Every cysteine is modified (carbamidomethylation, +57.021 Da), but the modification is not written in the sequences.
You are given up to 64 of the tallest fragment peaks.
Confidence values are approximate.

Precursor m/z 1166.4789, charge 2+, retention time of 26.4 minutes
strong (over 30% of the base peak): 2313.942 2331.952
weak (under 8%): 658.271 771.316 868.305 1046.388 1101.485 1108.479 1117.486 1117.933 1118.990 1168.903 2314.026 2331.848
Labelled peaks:
2331.952,parent+
1117.486,parent-H3PO4++
868.305,b7+
Proposed peptides:
  EES(ph)AEELQAAEHPDEVEDPK (prob. 60%)

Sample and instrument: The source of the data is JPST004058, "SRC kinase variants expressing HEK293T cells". Taxon: Homo sapiens. Experimental condition: strain: HEK293T; material: cell lysate; extract: TiO2 phosphopeptide enrichment; genotype: GFP only (control). The protease used was trypsin.